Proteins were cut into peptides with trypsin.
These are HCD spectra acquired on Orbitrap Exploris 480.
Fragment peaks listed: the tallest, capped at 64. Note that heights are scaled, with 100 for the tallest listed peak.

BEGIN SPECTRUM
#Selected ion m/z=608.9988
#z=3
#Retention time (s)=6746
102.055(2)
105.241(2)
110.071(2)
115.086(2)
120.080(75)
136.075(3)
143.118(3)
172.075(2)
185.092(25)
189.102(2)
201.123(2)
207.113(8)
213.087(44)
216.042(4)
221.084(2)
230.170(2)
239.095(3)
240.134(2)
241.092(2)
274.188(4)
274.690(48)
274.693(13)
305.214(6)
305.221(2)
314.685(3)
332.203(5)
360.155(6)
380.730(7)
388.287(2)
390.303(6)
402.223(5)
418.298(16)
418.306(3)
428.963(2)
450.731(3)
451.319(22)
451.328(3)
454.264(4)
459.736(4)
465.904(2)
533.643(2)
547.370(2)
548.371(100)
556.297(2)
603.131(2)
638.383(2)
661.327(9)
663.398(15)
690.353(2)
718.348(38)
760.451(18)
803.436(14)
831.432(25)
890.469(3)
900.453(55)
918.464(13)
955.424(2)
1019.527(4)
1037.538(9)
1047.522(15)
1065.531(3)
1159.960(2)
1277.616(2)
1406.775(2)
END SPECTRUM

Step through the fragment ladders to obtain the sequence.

The precursor at m/z 608.9988 with charge 3+ has a neutral mass of 1823.975 Da.

Starting from water plus a proton (19.018), the y series reads from the C-terminus:
y1 451.319: +432.301 = K(+304.21)
y2 548.371: +97.052 = P
y3 663.398: +115.027 = D
y4 760.451: +97.053 = P
Final y -> MH+: 1064.53 = an unresolved gap

b ions in order from the N-terminus, measured from a proton (1.007):
b1 418.298: +417.291 = L/I with the terminal +304.21
b2 661.327: +243.029 = Y(+79.97)
b3 718.348: +57.021 = G
b4 831.432: +113.084 = L/I
b5 918.464: +87.032 = S
b6 1065.531: +147.067 = F
b8 1277.616: +212.085 = a gap, perhaps D + P
From the last b ion to the whole peptide (MH+, less water): 529.36 = a gap, perhaps K(+304.21) + P

It matches (+304.21)-IY(+79.97)GISFPDPK(+304.21), which is 1823.972 Da by calculation. The ladders do not distinguish L from I.

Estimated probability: 99%
Fragment matches:
548.371	y2
120.080	imm. F
900.453	b5-H2O
274.690	y2²⁺
213.087	internal PD
718.348	b3
185.092	internal PD-CO
831.432	b4
451.319	y1
760.451	y4
418.298	b1
1047.522	b6-H2O
663.398	y3
803.436	a4
918.464	b5
661.327	b2
1037.538	a6
380.730	y4²⁺
305.214	tag ion
360.155	internal FPD
390.303	a1
332.203	y3²⁺
216.042	imm. Y(ph)
454.264	y5²⁺
136.075	imm. Y
1065.531	b6
890.469	a5
690.353	a3
1277.616	b8
201.123	internal IS